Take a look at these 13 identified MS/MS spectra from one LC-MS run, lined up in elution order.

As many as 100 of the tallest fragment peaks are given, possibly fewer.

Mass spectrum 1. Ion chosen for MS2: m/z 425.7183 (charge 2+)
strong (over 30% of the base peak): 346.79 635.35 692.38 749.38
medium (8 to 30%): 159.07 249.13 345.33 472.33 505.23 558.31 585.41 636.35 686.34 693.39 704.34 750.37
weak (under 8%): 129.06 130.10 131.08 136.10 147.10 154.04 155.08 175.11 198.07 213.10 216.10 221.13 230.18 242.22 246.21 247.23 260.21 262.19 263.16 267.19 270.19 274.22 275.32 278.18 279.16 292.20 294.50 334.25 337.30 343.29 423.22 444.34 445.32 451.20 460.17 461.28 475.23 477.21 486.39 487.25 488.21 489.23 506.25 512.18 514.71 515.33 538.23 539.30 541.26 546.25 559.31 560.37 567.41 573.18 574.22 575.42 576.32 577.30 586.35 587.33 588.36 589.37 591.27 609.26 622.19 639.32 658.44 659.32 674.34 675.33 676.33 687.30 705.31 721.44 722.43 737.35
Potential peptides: {"TGGPDYLK": 0.99}
Calculated mass: 849.4232 Da; Mass error: -1.4 ppm; Cleavages seen: 6 of 7; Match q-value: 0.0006; Measured neutral mass: 849.422 Da
Ion assignments:
129.06	y1-H2O
130.10	y1-NH3
131.08	a2
136.10	imm(Y)
147.10	y1
159.07	b2
198.07	b3-H2O
216.10	b3
260.21	y2
346.79	y6²⁺
538.23	y4
539.30	y4 isotope
573.18	b6-H2O
574.22	b6-H2O isotope
591.27	b6
635.35	y5
636.35	y5 isotope
675.33	y6-NH3
686.34	b7-H2O
687.30	b7-H2O isotope
692.38	y6
693.39	y6 isotope
704.34	b7
705.31	b7 isotope
749.38	y7
750.37	y7 isotope

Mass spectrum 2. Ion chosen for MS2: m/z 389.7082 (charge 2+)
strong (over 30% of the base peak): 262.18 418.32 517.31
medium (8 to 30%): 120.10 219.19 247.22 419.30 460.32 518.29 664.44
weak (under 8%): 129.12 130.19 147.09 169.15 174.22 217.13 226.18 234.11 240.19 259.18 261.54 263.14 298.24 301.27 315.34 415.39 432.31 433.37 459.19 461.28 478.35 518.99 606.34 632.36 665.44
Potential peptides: {"GGFVVGDK": 0.99}
Calculated mass: 777.4021 Da; Mass error: -0.3 ppm; Cleavages seen: 5 of 7; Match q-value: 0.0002; Measured neutral mass: 777.402 Da
Ion assignments:
120.10	imm(F)
129.12	y1-H2O
130.19	y1-NH3
147.09	y1
262.18	y2 or b3
301.27	y3-H2O
418.32	y4
419.30	y4 isotope
432.31	a5
460.32	b5
461.28	b5 isotope
517.31	y5
518.29	y5 isotope
632.36	b7
664.44	y6
665.44	y6 isotope

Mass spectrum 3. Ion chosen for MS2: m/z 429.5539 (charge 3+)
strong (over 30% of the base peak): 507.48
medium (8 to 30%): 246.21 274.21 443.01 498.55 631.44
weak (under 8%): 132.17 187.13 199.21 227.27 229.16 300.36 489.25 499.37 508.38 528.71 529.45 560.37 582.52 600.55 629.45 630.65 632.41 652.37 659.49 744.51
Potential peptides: {"SWENELRPQK": 0.90}
Calculated mass: 1285.6415 Da; Mass error: -1.3 ppm; Cleavages seen: 3 of 9; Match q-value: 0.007; Measured neutral mass: 1285.640 Da
Ion assignments:
246.21	a2
274.21	b2
443.01	y7²⁺
498.55	y8-H2O²⁺ or b8-NH3²⁺
507.48	y8²⁺
600.55	y9²⁺

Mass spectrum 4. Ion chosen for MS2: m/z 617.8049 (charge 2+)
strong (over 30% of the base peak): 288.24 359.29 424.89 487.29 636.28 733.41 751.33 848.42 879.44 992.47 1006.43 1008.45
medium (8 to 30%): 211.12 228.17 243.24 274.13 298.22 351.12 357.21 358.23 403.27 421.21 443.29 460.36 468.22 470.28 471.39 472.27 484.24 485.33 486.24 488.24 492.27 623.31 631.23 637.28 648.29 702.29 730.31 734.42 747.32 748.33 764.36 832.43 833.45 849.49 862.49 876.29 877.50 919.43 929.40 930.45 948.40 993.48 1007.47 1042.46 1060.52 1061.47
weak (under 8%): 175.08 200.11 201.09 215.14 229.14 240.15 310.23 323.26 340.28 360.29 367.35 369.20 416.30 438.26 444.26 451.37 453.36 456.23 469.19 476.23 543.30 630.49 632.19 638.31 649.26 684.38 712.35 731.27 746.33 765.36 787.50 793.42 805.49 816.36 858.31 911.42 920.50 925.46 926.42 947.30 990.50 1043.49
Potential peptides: {"EVSADM(ox)VQALR": 0.90}
Calculated mass: 1233.6023 Da; Mass error: -5.7 ppm; Cleavages seen: 9 of 10; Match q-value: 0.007; Measured neutral mass: 1233.595 Da
Ion assignments:
175.08	y1
201.09	a2
211.12	b2-H2O
229.14	b2
288.24	y2
298.22	b3-H2O
359.29	y3
360.29	y3 isotope
367.35	y6²⁺
369.20	b4-H2O
424.89	y7²⁺
460.36	y8²⁺
470.28	y4-NH3
484.24	b5-H2O
487.29	y4
488.24	y4 isotope
631.23	b6-H2O
632.19	b6-H2O isotope
649.26	b6
730.31	b7-H2O
731.27	b7-H2O isotope
733.41	y6
734.42	y6 isotope
848.42	y7
849.49	y7 isotope
858.31	b8-H2O
876.29	b8
919.43	y8
920.50	y8 isotope
929.40	b9-H2O
930.45	b9-H2O isotope
947.30	b9
1006.43	y9
1007.47	y9 isotope
1042.46	b10-H2O
1060.52	b10

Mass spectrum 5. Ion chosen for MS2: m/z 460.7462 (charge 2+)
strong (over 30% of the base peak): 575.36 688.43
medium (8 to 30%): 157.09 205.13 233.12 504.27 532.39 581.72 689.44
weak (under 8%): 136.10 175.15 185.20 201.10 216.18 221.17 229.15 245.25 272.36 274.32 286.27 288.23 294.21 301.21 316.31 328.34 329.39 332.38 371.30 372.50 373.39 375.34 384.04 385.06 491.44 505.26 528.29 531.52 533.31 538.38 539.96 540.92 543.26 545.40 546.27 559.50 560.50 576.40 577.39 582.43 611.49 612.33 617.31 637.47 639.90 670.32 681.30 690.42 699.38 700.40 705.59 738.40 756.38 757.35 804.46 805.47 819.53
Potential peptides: {"TMLAESLR": 0.99}
Calculated mass: 919.4797 Da; Mass error: -2.0 ppm; Cleavages seen: 4 of 7; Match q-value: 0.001; Measured neutral mass: 919.478 Da
Ion assignments:
157.09	y1-H2O
205.13	a2
233.12	b2
375.34	y3
504.27	y4
505.26	y4 isotope
575.36	y5
576.40	y5 isotope
688.43	y6
689.44	y6 isotope

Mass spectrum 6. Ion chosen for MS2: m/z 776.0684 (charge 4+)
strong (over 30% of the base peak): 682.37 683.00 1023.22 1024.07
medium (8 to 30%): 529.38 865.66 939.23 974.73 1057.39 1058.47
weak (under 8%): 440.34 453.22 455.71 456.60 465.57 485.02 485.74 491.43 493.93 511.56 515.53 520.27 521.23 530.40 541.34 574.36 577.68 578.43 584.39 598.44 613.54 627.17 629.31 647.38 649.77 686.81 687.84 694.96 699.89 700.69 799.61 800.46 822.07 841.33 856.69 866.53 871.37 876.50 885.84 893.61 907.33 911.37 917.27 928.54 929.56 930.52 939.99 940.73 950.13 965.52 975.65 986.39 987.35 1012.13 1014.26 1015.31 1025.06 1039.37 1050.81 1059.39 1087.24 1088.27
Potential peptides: {"DAHEMESEGAPAFSEDTTDSDIHHSEEK": 0.99}
Calculated mass: 3100.2476 Da; Mass error: -1.0 ppm; Cleavages seen: 7 of 27; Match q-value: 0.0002; Measured neutral mass: 3100.244 Da
Ion assignments:
493.93	b9²⁺
529.38	b10²⁺
682.37	y18³⁺
686.81	b13²⁺
822.07	y14²⁺
865.66	y15²⁺
929.56	b8
930.52	b8 isotope
939.23	y16²⁺
974.73	y17²⁺
986.39	b9
987.35	b9 isotope
1023.22	y18²⁺
1057.39	b10
1087.24	y20²⁺

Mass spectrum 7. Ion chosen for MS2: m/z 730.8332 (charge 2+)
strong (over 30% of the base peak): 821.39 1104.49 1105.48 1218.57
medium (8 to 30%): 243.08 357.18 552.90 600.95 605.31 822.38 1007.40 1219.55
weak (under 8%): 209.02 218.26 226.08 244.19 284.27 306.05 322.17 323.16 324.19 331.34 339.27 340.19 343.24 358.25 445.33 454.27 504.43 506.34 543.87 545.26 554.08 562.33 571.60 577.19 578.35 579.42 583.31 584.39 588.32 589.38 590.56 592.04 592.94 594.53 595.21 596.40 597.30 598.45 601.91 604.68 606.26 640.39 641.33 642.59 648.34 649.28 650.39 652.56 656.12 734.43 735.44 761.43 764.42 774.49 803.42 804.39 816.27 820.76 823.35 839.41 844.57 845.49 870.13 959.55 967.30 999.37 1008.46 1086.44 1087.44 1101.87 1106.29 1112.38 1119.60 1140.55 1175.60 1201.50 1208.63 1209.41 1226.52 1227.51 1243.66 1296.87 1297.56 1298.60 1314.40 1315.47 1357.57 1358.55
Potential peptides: {"NQNPWSEC(cam)NLAK": 0.99}
Calculated mass: 1459.6514 Da; Mass error: +0.3 ppm; Cleavages seen: 8 of 11; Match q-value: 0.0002; Measured neutral mass: 1459.652 Da
Ion assignments:
226.08	b2-NH3
243.08	b2
340.19	b3-NH3
357.18	b3
358.25	b3 isotope
445.33	y4
454.27	b4
504.43	y8²⁺
552.90	y9²⁺
588.32	y5-NH3
600.95	y10-H2O²⁺
605.31	y5
606.26	y5 isotope
640.39	b5
641.33	b5 isotope
734.43	y6
735.44	y6 isotope
803.42	y7-H2O
821.39	y7
822.38	y7 isotope
839.41	b7-NH3
1007.40	y8
1008.46	y8 isotope
1086.44	y9-H2O
1104.49	y9
1105.48	y9 isotope
1218.57	y10
1219.55	y10 isotope
1243.66	b10
1297.56	b11-NH3
1298.60	b11-NH3 isotope

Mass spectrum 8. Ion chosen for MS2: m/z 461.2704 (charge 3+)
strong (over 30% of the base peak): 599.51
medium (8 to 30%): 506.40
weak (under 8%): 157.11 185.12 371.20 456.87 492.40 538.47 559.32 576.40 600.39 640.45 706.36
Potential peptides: {"AIWVDQGPVLKR": 0.90}
Calculated mass: 1380.7878 Da; Mass error: +1.2 ppm; Cleavages seen: 3 of 11; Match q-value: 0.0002; Measured neutral mass: 1380.789 Da
Ion assignments:
185.12	b2
371.20	b3
456.87	y8²⁺
506.40	y9²⁺
599.51	y10²⁺

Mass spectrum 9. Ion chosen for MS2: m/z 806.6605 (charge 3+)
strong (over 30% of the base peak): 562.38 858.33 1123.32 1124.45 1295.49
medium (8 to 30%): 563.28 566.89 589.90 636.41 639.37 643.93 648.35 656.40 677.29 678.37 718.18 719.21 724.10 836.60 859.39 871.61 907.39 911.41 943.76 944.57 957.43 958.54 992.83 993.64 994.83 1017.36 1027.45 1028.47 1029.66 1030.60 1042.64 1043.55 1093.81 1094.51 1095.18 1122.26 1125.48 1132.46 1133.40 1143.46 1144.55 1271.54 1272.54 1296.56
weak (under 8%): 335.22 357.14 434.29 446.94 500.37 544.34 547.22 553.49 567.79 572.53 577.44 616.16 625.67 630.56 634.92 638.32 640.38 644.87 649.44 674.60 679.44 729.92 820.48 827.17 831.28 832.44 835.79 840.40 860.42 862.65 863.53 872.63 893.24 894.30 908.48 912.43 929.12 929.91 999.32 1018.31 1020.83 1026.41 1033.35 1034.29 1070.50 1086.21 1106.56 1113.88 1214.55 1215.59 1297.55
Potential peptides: {"DM(ox)GTHSADSVDYPDYADQVC(cam)R": 0.99}
Calculated mass: 2416.9536 Da; Mass error: +2.5 ppm; Cleavages seen: 11 of 20; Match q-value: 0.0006; Measured neutral mass: 2416.960 Da
Ion assignments:
335.22	y2
434.29	y3
562.38	y4
563.28	y4 isotope
566.89	b11²⁺
639.37	b12-H2O²⁺
643.93	y10²⁺
648.35	b12²⁺
677.29	y5
678.37	y5 isotope
831.28	b8
835.79	b15²⁺
871.61	b16²⁺
911.41	y7
912.43	y7 isotope
992.83	b18²⁺
1017.36	b10
1018.31	b10 isotope
1026.41	y8
1042.64	b19²⁺
1123.32	y9
1124.45	y9 isotope
1132.46	b11
1133.40	b11 isotope
1295.49	b12
1296.56	b12 isotope

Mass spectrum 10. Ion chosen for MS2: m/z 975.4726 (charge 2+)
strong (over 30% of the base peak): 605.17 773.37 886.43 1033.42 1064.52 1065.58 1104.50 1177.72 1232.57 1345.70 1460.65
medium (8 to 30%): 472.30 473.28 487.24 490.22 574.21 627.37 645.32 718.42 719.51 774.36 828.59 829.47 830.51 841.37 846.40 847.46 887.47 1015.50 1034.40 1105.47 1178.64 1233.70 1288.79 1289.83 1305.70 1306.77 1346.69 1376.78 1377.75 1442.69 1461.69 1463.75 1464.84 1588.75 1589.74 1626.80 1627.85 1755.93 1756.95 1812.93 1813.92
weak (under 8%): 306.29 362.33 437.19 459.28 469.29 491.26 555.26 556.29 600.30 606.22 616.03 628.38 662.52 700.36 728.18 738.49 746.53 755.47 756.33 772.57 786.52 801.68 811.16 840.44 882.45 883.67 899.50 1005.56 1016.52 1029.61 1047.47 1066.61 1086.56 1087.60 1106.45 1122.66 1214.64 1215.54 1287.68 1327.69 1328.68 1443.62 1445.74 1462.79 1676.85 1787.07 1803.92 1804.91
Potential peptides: {"HGEYSAQIFAQLDQSQK": 0.99}
Calculated mass: 1948.9279 Da; Mass error: +1.4 ppm; Cleavages seen: 15 of 16; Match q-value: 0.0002; Measured neutral mass: 1948.931 Da
Ion assignments:
362.33	y3
469.29	b4-H2O
472.30	y4-H2O
473.28	y4-NH3
487.24	b4
490.22	y4
491.26	y4 isotope
556.29	b5-H2O
574.21	b5
605.17	y5
606.22	y5 isotope
627.37	b6-H2O
628.38	b6-H2O isotope
645.32	b6
700.36	y6-H2O
718.42	y6
719.51	y6 isotope
756.33	b7-NH3
773.37	b7
774.36	b7 isotope
829.47	y7-NH3 or b15-H2O²⁺
846.40	y7
847.46	y7 isotope
886.43	b8
887.47	b8 isotope
899.50	y8-H2O
1005.56	a9
1015.50	b9-H2O
1033.42	b9
1034.40	b9 isotope
1047.47	y9-NH3
1064.52	y9
1065.58	y9 isotope
1086.56	b10-H2O
1104.50	b10
1105.47	b10 isotope
1177.72	y10
1178.64	y10 isotope
1214.64	b11-H2O
1215.54	b11-NH3
1232.57	b11
1233.70	b11 isotope
1287.68	y11-H2O
1305.70	y11
1306.77	y11 isotope
1327.69	b12-H2O
1345.70	b12
1346.69	b12 isotope
1376.78	y12
1377.75	y12 isotope
1442.69	b13-H2O
1445.74	y13-H2O
1460.65	b13
1461.69	b13 isotope
1463.75	y13
1464.84	y13 isotope
1588.75	b14
1589.74	b14 isotope
1626.80	y14
1627.85	y14 isotope
1755.93	y15
1756.95	y15 isotope
1803.92	b16
1804.91	b16 isotope
1812.93	y16
1813.92	y16 isotope

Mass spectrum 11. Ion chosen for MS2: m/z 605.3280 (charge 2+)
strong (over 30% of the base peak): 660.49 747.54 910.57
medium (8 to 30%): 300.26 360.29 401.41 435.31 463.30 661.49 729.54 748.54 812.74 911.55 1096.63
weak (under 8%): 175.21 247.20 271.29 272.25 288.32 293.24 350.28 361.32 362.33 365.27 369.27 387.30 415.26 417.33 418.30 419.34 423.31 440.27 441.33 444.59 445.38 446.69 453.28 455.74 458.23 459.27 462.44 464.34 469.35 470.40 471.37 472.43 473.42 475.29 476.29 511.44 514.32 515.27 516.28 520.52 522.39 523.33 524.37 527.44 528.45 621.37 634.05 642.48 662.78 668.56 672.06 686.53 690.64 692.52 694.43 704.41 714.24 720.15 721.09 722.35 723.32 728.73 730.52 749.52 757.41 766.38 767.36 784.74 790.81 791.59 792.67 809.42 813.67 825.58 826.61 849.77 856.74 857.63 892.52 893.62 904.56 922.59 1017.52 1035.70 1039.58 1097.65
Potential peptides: {"LGEYSATSLLR": 0.99}
Calculated mass: 1208.6401 Da; Mass error: +1.1 ppm; Cleavages seen: 10 of 10; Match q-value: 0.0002; Measured neutral mass: 1208.641 Da
Ion assignments:
175.21	y1
271.29	y2-NH3
272.25	a3
288.32	y2
300.26	b3
401.41	y3
435.31	a4
445.38	b4-H2O
463.30	b4
464.34	b4 isotope
470.40	y4-H2O
621.37	b6
642.48	y6-H2O
660.49	y6
661.49	y6 isotope
704.41	b7-H2O
722.35	b7
723.32	b7 isotope
729.54	y7-H2O
747.54	y7
748.54	y7 isotope
809.42	b8
892.52	y8-H2O
904.56	b9-H2O
910.57	y8
911.55	y8 isotope
922.59	b9
1035.70	b10
1039.58	y9
1096.63	y10
1097.65	y10 isotope

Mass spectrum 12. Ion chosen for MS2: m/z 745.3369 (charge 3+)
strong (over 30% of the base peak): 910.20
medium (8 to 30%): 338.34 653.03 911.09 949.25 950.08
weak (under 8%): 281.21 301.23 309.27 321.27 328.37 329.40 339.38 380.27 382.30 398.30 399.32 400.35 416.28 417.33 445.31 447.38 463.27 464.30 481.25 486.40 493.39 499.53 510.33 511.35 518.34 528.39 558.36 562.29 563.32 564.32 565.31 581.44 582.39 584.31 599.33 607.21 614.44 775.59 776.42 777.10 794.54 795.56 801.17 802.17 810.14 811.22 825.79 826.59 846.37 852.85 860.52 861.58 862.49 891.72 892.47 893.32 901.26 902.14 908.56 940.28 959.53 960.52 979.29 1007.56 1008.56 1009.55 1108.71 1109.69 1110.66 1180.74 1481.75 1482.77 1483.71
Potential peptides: {"DYHPTAFGRDDIYVMDYR": 0.99}
Calculated mass: 2232.9899 Da; Mass error: -0.4 ppm; Cleavages seen: 5 of 17; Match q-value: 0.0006; Measured neutral mass: 2232.989 Da
Ion assignments:
338.34	y2
398.30	b3-H2O
399.32	b3-H2O isotope
416.28	b3
417.33	b3 isotope
653.03	y16³⁺
891.72	b15²⁺
910.20	y15²⁺
949.25	b16²⁺
959.53	y7
960.52	y7 isotope

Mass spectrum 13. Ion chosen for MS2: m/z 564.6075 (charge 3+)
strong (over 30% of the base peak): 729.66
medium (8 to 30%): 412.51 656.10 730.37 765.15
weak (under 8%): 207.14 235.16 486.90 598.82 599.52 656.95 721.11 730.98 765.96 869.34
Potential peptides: {"YAFNEEDLRPYFK": 0.90}
Calculated mass: 1690.7991 Da; Mass error: +0.9 ppm; Cleavages seen: 5 of 12; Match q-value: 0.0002; Measured neutral mass: 1690.801 Da
Ion assignments:
207.14	a2
235.16	b2
412.51	y6²⁺
486.90	y11³⁺
598.82	y9²⁺
656.10	y10²⁺
729.66	y11²⁺
765.15	y12²⁺
869.34	b7

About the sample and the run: Sample details: organism: Bdellovibrio bacteriovorus; material: cells; extract: sucrose gradient top fraction (soluble cytosolic proteins); method: LTQ Orbitrap Velos, CID, 120 min stepped gradient. The proteins underwent trypsin digestion. Tandem mass spectra were obtained by CID. Expect fragment mass errors of up to 0.5 m/z.